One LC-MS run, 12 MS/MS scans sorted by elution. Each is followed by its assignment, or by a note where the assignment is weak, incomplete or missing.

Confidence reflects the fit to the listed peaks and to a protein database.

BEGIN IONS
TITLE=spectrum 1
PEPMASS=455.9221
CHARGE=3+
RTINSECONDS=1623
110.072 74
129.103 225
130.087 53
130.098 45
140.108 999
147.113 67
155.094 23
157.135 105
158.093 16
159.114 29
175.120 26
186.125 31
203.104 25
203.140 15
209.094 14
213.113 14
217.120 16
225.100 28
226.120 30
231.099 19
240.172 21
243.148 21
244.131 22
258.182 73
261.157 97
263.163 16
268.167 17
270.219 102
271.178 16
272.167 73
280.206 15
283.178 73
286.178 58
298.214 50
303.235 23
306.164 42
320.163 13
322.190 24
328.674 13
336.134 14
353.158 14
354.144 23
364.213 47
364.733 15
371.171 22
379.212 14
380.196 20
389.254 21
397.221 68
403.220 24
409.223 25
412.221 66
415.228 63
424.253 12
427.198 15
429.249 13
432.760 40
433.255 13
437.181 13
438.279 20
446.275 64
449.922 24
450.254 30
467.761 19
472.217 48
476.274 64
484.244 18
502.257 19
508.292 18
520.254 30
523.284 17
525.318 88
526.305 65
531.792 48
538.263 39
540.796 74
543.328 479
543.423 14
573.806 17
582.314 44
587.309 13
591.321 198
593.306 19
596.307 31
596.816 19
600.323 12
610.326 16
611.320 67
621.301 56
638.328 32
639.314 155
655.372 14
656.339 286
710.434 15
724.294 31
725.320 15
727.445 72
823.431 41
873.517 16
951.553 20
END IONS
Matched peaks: 543.328 y5; 129.103 y1-H2O; 591.321 y10²⁺; 639.314 b5; 157.135 a1; 261.157 y2; 110.072 immonium H; 540.796 y9²⁺; 258.182 a2; 283.178 internal PGK; 272.167 y5²⁺; 727.445 y6; 397.221 internal PGKN; 147.113 y1; 611.320 a5; 412.221 b6²⁺; 526.305 y5-NH3; 446.275 y4; 476.274 y8²⁺; 286.178 b2; 621.301 b5-H2O; 130.087 y1-NH3; 531.792 y9-H2O²⁺; 582.314 y10-H2O²⁺; 823.431 b6; 432.760 y7²⁺; 538.263 internal ESHK(prop); 186.125 internal GK; 450.254 precursor-NH3³⁺; 225.100 internal SH; 409.223 internal SHK(prop); 203.104 internal TE-CO; 403.220 b6-H2O²⁺; 322.190 internal HK(prop); 449.922 precursor-H2O³⁺; 354.144 internal ESH; 244.131 y2-NH3; 243.148 y2-H2O; 389.254 y3; 951.553 y8; 502.257 b4; 231.099 internal TE; 467.761 y8-NH3²⁺; 484.244 b4-H2O; 268.167 b2-H2O; 610.326 b10²⁺; 336.134 internal ESH-H2O; 429.249 y4-NH3; 320.163 b5²⁺
Top hit: (prop)-KTESHK(prop)PGKNK
Posterior probability: 50%
Not ruled out: K(prop)TESHK(prop)PGKNK [40%]
Same sequence; the site is what is uncertain.
Precursor neutral mass: 1364.744 Da

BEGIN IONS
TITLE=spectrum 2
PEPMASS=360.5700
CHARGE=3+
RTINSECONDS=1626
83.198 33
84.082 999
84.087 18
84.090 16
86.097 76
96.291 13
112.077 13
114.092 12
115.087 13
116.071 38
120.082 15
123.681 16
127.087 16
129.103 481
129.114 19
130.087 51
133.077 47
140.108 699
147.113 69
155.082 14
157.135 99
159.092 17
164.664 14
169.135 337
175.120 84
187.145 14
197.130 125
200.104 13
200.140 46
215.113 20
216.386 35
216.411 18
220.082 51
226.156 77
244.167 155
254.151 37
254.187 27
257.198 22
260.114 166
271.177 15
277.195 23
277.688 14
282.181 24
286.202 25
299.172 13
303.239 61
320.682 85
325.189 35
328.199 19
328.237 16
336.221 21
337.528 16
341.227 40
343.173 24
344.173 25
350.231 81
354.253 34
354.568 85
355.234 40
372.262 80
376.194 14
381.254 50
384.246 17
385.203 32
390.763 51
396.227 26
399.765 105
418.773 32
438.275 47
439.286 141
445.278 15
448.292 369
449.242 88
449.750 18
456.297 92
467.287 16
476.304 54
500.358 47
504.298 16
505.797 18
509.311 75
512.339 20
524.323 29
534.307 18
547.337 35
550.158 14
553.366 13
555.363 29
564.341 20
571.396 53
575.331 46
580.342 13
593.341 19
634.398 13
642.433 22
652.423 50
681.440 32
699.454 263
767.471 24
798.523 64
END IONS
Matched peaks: 84.082 immonium K-NH3; 129.103 y1-H2O; 448.292 y9²⁺; 699.454 y7; 244.167 y2; 399.765 y8²⁺; 157.135 a1; 354.568 precursor-H2O³⁺; 350.231 y7²⁺; 372.262 y3; 226.156 y2-H2O; 509.311 b5; 147.113 y1; 798.523 y8; 571.396 y5; 130.087 y1-NH3; 381.254 b3; 438.275 b4; 500.358 y4; 355.234 y3-NH3; 254.151 internal PVG; 325.189 internal PVGA; 354.253 y3-H2O; 418.773 b8²⁺; 524.323 internal PVGAAK; 254.187 a2; 396.227 internal PVGAA; 286.202 y5²⁺; 282.181 b2; 642.433 y6; 328.199 internal GAAK; 328.237 internal AKK; 271.177 internal AAK; 277.688 y5-NH3²⁺; 200.104 internal GAA; 580.342 b6; 299.172 internal VGAA
Top hit: K(prop)PVGAAKKPK
Posterior probability: 85%
Calculated monoisotopic mass: 1078.6863 Da
Cleavages seen: 9 of 9
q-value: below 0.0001
Precursor neutral mass: 1078.688 Da

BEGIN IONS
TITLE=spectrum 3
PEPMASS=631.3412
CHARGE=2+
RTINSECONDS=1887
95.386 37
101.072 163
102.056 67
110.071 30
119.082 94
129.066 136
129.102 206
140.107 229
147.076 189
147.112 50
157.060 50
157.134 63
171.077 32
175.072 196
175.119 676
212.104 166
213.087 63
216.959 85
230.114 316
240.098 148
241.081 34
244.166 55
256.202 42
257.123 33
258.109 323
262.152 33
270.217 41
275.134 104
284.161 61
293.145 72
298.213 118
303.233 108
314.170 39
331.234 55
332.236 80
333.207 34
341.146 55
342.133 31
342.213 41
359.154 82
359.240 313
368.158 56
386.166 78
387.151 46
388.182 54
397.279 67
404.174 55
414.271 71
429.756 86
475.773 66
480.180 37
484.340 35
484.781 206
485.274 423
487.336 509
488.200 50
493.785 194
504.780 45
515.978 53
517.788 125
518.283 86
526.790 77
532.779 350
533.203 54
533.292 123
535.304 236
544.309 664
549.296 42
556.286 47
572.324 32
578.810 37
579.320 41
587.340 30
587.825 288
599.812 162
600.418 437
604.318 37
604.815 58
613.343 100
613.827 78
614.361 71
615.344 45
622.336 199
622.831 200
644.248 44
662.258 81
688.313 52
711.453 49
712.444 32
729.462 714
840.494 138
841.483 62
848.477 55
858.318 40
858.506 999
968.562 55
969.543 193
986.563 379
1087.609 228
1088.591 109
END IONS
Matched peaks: 858.506 y6; 729.462 y5; 175.119 y1; 544.309 y8²⁺; 487.336 y3; 600.418 y4; 485.274 y7-NH3²⁺; 986.563 y7; 258.109 b3-H2O; 230.114 internal TQ; 359.240 y2; 587.825 y9²⁺; 535.304 y8-H2O²⁺; 1087.609 y8; 484.781 y7-H2O²⁺; 622.831 precursor-NH3²⁺; 622.336 precursor-H2O²⁺; 175.072 b2; 493.785 y7²⁺; 969.543 y7-NH3; 147.076 a2; 212.104 internal TQ-H2O; 101.072 immonium Q; 840.494 y6-H2O; 429.756 y6²⁺; 359.154 internal TQE; 662.258 b6; 386.166 b4-H2O; 102.056 immonium E; 841.483 y6-NH3; 404.174 b4; 968.562 y7-H2O; 341.146 internal TQE-H2O; 488.200 internal TQEE; 157.060 b2-H2O; 711.453 y5-H2O; 387.151 b4-NH3; 644.248 b6-H2O; 342.213 y2-NH3
Top hit: SSTQEEIKK(prop)R
Posterior probability: 90%
Calculated monoisotopic mass: 1260.6674 Da
Cleavages seen: 9 of 9
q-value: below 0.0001
Precursor neutral mass: 1260.668 Da

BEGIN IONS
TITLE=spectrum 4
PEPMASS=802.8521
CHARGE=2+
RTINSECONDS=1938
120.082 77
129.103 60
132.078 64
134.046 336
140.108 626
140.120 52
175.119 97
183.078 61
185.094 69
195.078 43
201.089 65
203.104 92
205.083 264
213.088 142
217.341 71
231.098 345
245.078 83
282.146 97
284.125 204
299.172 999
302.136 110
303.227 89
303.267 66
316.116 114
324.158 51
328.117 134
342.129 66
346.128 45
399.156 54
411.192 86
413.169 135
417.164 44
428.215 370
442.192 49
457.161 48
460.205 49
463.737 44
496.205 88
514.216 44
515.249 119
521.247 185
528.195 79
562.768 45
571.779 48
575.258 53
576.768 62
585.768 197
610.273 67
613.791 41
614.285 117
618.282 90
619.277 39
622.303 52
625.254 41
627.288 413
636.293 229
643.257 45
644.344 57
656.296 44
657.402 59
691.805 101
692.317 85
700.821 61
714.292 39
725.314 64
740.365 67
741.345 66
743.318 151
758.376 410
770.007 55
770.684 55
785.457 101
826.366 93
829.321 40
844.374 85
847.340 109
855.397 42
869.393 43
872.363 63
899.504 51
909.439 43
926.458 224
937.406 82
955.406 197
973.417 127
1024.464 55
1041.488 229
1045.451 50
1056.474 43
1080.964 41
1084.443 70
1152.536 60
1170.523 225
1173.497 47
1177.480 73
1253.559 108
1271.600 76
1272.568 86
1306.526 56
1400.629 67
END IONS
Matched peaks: 299.172 b2; 627.288 b11-H2O²⁺; 758.376 b6; 428.215 b3; 231.098 internal ET; 134.046 y1; 205.083 y2; 636.293 b11²⁺; 1041.488 b9; 1170.523 b10; 926.458 b8; 284.125 internal DPA; 585.768 b10²⁺; 521.247 b9²⁺; 213.088 internal DP; 413.169 internal PADE; 328.117 internal DET-H2O; 515.249 b4; 316.116 y3-H2O; 302.136 internal TEA; 847.340 y8; 1253.559 b11-H2O; 691.805 b12-H2O²⁺; 282.146 b2-NH3; 203.104 internal ET-CO; 411.192 b3-NH3; 245.078 internal DE; 1271.600 b11; 1177.480 y11; 185.094 internal DP-CO; 740.365 b6-H2O; 1400.629 b12; 741.345 b6-NH3; 201.089 internal EA; 576.768 b10-H2O²⁺; 183.078 internal EA-H2O; 700.821 b12²⁺; 1152.536 b10-H2O; 1306.526 y12; 1024.464 b9-NH3; 460.205 internal ESKD; 643.257 internal PADETE; 346.128 internal DET; 514.216 internal PADET; 417.164 y4-H2O; 463.737 b8²⁺; 909.439 b8-NH3; 829.321 y8-H2O
Top hit: NK(prop)ESKDPADETEAD
Posterior probability: 85%
Calculated monoisotopic mass: 1603.6849 Da
Cleavages seen: 10 of 13
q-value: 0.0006
Precursor neutral mass: 1603.690 Da

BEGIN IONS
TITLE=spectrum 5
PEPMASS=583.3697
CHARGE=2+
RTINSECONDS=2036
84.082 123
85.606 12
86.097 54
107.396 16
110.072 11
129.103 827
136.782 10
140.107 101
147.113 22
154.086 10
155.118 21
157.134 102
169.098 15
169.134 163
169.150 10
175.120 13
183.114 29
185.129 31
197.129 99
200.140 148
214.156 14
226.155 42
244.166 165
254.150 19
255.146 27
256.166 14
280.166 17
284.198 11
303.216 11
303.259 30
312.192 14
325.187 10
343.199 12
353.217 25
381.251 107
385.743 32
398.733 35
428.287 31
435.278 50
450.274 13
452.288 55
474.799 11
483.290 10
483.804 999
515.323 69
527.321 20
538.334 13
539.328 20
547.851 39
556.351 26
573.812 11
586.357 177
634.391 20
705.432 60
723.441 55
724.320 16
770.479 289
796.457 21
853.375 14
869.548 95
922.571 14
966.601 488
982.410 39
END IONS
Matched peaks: 483.804 y8²⁺; 129.103 y1-H2O; 966.601 y8; 770.479 y6; 586.357 y5; 244.166 y2; 169.134 internal PV-CO; 200.140 b2; 84.082 immonium K-NH3; 381.251 internal PVK(prop); 197.129 internal PV; 869.548 y7; 515.323 y4; 452.288 internal PVK(prop)A; 723.441 internal PVK(prop)ASK(prop); 435.278 y7²⁺; 226.155 y2-H2O; 547.851 y9²⁺; 385.743 y6²⁺; 428.287 y3; 183.114 b2-NH3; 147.113 y1; 527.321 internal K(prop)ASK(prop); 634.391 b6-NH3; 280.166 b3-NH3; 256.166 internal K(prop)A; 922.571 b8; 343.199 internal K(prop)AS; 474.799 y8-H2O²⁺; 284.198 internal VK(prop); 325.187 internal K(prop)AS-H2O
Top hit: AKPVK(prop)ASK(prop)PK
Posterior probability: 90%
Calculated monoisotopic mass: 1164.7230 Da
Cleavages seen: 9 of 9
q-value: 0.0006
Precursor neutral mass: 1164.725 Da

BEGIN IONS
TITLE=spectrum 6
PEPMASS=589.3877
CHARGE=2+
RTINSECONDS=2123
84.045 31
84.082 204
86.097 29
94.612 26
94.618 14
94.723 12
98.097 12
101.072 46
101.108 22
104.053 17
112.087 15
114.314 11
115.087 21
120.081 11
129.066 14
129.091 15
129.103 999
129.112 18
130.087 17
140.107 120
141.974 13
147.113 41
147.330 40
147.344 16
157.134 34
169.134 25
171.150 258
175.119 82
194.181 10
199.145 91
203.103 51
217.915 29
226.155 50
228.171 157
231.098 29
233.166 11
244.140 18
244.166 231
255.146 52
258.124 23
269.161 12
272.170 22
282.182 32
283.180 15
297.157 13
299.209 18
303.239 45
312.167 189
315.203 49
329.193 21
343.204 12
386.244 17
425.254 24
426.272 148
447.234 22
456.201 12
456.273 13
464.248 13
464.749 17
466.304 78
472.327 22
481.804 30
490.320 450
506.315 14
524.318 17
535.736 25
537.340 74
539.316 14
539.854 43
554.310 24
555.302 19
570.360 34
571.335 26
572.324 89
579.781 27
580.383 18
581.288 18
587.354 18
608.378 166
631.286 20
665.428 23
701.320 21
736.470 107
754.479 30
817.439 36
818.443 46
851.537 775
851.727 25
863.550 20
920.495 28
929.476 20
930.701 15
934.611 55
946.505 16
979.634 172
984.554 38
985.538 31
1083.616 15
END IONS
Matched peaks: 129.103 y1-H2O; 851.537 y7; 490.320 y8²⁺; 171.150 a2; 244.166 y2; 84.082 immonium K-NH3; 979.634 y8; 608.378 internal PK(prop)K(prop)AA; 426.272 y7²⁺; 199.145 b2; 466.304 internal PK(prop)K(prop); 537.340 internal PK(prop)K(prop)A; 934.611 b8; 226.155 y2-H2O; 315.203 y3; 539.854 y9²⁺; 147.113 y1; 570.360 y5; 754.479 y6; 481.804 y8-NH3²⁺; 101.108 immonium K; 580.383 precursor-H2O²⁺; 130.087 y1-NH3; 386.244 y4
Top hit: VVKPK(prop)K(prop)AAPK
Posterior probability: 90%
Calculated monoisotopic mass: 1176.7594 Da
Cleavages seen: 9 of 9
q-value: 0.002
Precursor neutral mass: 1176.761 Da

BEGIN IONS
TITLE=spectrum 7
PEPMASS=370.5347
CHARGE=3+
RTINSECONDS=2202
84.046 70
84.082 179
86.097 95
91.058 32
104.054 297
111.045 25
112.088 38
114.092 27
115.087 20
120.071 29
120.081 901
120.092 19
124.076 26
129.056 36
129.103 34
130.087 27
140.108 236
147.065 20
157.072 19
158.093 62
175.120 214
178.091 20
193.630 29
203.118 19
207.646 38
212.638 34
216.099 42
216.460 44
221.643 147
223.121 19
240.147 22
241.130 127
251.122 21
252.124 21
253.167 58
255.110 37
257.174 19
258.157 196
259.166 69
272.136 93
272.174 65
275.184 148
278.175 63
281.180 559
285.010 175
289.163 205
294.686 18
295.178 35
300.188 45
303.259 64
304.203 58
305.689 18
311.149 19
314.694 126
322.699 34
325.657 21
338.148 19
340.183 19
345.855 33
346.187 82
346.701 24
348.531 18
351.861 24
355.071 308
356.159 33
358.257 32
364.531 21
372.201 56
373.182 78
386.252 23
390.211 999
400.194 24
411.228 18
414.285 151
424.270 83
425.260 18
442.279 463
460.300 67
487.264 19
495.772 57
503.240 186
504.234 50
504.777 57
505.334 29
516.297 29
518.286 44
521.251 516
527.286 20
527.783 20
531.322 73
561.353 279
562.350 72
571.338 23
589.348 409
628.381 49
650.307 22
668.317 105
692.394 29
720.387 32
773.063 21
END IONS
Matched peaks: 390.211 y3; 120.081 immonium F; 521.251 y4; 442.279 b3; 589.348 b4; 104.054 immonium M; 561.353 a4; 175.120 y1; 289.163 y2; 258.157 b2; 503.240 y4-H2O; 414.285 a3; 221.643 b3²⁺; 241.130 b2-NH3; 668.317 y5; 272.136 y2-NH3; 424.270 b3-H2O; 373.182 y3-NH3; 158.093 y1-NH3; 495.772 y7-H2O²⁺; 504.777 y7²⁺; 372.201 y3-H2O; 216.099 internal TN; 112.088 immonium R-NH3; 295.178 b4²⁺; 212.638 b3-H2O²⁺; 720.387 b5; 692.394 a5; 571.338 b4-H2O; 650.307 y5-H2O; 240.147 b2-H2O; 364.531 precursor-H2O³⁺; 325.657 y5-H2O²⁺; 252.124 y4-H2O²⁺
Top hit: TRK(prop)FMTNR
Posterior probability: 90%
Calculated monoisotopic mass: 1108.5811 Da
Cleavages seen: 7 of 7
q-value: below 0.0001
Precursor neutral mass: 1108.582 Da

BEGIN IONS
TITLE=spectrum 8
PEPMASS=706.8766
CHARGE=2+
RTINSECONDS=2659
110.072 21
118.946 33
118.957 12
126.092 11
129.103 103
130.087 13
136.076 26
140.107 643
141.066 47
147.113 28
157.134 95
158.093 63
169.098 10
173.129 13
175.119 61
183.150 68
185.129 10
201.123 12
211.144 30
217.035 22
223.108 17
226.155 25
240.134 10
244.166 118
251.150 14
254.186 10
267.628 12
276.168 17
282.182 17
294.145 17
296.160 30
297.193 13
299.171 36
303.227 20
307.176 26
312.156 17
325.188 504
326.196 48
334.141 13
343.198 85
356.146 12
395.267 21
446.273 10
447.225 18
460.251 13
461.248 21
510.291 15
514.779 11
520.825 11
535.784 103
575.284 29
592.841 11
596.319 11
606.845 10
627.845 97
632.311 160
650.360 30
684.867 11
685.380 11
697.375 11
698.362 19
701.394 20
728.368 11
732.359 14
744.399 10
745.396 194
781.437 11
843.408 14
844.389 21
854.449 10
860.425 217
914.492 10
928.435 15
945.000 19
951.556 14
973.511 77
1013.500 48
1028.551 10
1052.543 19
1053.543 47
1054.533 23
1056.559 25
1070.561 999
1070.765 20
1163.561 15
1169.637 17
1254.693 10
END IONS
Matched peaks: 1070.561 y10; 325.188 b3-H2O; 860.425 y8; 745.396 y7; 632.311 y6; 535.784 y10²⁺; 627.845 y11²⁺; 343.198 b3; 973.511 y9; 183.150 internal PI-CO; 158.093 y1-NH3; 175.119 y1; 141.066 b2-H2O; 1053.543 y10-NH3; 211.144 internal PI; 461.248 y4; 395.267 internal K(prop)PI; 698.362 precursor-NH3²⁺; 1052.543 y10-H2O; 282.182 internal K(prop)P; 276.168 y2; 510.291 internal K(prop)PID; 728.368 y7-NH3; 1254.693 y11; 254.186 internal K(prop)P-CO
Top hit: GTK(prop)PIDLGNGQTR
Posterior probability: 90%
Calculated monoisotopic mass: 1411.7419 Da
Cleavages seen: 9 of 12
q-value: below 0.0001
Precursor neutral mass: 1411.739 Da

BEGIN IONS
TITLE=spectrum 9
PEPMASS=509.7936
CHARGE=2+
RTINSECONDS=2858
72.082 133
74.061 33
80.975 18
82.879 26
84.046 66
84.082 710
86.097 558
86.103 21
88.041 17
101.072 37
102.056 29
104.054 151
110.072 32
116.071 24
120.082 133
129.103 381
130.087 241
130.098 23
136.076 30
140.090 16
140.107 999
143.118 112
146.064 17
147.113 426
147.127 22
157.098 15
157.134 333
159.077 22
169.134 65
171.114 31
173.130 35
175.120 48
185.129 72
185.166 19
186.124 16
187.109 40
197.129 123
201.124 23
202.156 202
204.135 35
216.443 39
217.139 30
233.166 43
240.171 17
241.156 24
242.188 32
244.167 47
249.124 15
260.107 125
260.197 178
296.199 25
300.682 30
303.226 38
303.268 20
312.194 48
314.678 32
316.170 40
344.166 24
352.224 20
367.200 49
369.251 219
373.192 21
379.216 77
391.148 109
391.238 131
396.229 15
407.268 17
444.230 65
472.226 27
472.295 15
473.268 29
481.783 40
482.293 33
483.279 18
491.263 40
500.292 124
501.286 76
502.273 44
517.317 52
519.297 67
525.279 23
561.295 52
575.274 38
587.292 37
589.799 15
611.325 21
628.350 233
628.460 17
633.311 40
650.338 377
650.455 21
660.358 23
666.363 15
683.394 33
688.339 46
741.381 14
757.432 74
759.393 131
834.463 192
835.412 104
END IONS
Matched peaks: 84.082 immonium K-NH3; 86.097 immonium L/I; 147.113 y1; 129.103 y1-H2O; 650.338 y5; 157.134 a1; 130.087 y1-NH3; 628.350 b4; 369.251 b2; 834.463 y6; 260.197 y2; 104.054 immonium M; 391.238 y3; 759.393 b5; 260.107 internal MQ; 500.292 b3; 391.148 internal MQM; 501.286 precursor-NH3²⁺; 185.129 b1; 519.297 y4; 84.046 immonium Q-NH3; 444.230 internal K(prop)MQ; 502.273 y4-NH3; 316.170 internal K(prop)M; 633.311 y5-NH3; 575.274 internal K(prop)MQM; 101.072 immonium Q; 314.678 b4²⁺; 242.188 y2-H2O; 611.325 b4-NH3; 373.192 internal QML; 352.224 b2-NH3; 472.295 a3; 741.381 b5-H2O
Top hit: (prop)-KK(prop)MQMLK
Posterior probability: 70%
Not ruled out: K(prop)K(prop)MQMLK [20%]
Same sequence; the site is what is uncertain.
Precursor neutral mass: 1017.573 Da

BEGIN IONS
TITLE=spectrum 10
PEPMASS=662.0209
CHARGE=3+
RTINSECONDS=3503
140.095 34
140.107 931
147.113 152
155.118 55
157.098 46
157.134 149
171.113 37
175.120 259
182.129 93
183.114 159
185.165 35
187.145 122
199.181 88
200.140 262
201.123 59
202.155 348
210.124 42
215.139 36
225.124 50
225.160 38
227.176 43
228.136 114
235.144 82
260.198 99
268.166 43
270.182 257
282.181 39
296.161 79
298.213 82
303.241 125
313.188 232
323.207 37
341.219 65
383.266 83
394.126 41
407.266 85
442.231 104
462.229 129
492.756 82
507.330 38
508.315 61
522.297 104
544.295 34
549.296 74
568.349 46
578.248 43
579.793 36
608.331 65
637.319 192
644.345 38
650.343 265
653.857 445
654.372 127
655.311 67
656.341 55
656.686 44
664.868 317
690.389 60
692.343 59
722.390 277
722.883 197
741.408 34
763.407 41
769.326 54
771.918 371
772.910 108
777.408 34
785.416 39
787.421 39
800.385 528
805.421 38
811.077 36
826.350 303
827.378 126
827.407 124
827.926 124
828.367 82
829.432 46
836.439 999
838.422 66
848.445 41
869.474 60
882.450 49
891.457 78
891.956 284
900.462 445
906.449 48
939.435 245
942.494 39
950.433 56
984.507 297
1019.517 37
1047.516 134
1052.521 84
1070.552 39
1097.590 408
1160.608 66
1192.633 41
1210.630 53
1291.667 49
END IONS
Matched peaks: 836.439 y14²⁺; 900.462 y15²⁺; 771.918 y13²⁺; 664.868 y11²⁺; 891.956 y15-NH3²⁺; 722.390 y12²⁺; 175.120 y1; 313.188 b2; 157.134 a1; 462.229 y4; 827.926 y14-NH3²⁺; 442.231 b3; 296.161 b2-NH3; 891.457 y15-H2O²⁺; 608.331 y10²⁺; 656.341 precursor-NH3³⁺; 829.432 y7-NH3; 157.098 b2²⁺; 763.407 y13-NH3²⁺; 942.494 y8-NH3; 1070.552 y9-NH3; 805.421 b13²⁺; 544.295 y9²⁺
Top hit: K(prop)QEVDLQQLIRDSAER
Posterior probability: 90%
Calculated monoisotopic mass: 1983.0385 Da
Cleavages seen: 10 of 15
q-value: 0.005
Precursor neutral mass: 1983.041 Da

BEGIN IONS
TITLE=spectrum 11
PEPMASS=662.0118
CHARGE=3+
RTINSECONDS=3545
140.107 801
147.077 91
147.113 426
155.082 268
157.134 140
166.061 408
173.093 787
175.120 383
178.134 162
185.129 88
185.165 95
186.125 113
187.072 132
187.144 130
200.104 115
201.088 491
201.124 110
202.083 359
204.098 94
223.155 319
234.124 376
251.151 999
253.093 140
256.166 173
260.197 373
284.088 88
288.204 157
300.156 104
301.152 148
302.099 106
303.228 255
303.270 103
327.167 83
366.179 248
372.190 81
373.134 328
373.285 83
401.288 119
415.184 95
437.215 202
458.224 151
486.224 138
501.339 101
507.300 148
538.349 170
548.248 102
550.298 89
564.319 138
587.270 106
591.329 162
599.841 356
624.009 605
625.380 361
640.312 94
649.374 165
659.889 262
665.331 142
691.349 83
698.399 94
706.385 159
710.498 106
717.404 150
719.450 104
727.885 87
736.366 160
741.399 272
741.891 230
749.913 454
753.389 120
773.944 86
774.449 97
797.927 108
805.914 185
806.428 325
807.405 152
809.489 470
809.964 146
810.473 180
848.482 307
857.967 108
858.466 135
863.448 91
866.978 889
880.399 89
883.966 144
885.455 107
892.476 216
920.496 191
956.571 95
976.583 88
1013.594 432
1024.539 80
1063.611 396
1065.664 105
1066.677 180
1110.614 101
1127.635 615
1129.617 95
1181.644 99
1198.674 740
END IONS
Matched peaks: 173.093 a2; 1198.674 y10; 1127.635 y9; 201.088 b2; 749.913 y13²⁺; 1013.594 y8; 175.120 y1; 625.380 y5; 599.841 y10²⁺; 373.134 b4; 741.399 y13-NH3²⁺; 892.476 y16²⁺; 538.349 y4; 649.374 y11²⁺; 591.329 y10-NH3²⁺; 288.204 y2; 458.224 a5; 507.300 y8²⁺; 301.152 internal SNV; 883.966 y16-NH3²⁺; 486.224 b5; 564.319 y9²⁺; 401.288 y3; 302.099 internal EGD; 1110.614 y9-NH3; 1181.644 y10-NH3; 956.571 y7; 415.184 internal EGDI; 284.088 internal EGD-H2O; 372.190 internal SNVA
Top hit: AEGDISNVANGFK(prop)SHLIR
Posterior probability: 90%
Calculated monoisotopic mass: 1983.0174 Da
Cleavages seen: 13 of 17
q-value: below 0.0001
Precursor neutral mass: 1983.014 Da

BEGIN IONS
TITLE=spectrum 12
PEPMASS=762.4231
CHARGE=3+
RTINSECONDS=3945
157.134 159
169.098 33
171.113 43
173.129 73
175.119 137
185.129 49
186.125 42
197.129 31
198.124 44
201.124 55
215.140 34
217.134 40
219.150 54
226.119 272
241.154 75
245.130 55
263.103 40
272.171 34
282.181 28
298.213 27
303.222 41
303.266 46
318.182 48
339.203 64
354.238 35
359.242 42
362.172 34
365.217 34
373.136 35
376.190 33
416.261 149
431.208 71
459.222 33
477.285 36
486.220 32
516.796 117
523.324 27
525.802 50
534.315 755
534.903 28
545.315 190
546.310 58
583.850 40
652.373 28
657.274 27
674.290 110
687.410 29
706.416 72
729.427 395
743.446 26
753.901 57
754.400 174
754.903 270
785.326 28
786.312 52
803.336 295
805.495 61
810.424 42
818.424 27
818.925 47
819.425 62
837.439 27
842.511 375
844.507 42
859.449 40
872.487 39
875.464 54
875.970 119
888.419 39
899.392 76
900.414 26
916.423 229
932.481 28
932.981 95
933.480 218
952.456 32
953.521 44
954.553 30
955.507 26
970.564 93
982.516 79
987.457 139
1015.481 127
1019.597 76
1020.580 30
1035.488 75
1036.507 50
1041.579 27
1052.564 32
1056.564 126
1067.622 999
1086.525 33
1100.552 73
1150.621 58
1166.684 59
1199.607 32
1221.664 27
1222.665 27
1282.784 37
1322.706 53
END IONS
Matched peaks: none made
Top hit: unknown
Precursor neutral mass: 2284.247 Da

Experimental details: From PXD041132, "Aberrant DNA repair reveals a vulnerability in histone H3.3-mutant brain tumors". The sample was taken from Homo sapiens. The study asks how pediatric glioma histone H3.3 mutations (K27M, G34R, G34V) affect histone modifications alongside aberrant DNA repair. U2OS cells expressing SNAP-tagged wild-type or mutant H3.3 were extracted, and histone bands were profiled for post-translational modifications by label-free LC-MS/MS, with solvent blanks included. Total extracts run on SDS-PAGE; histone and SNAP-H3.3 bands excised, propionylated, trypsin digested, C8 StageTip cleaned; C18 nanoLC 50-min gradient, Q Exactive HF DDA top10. Proteins were proteolysed with trypsin. Setup: Q Exactive HF, HCD.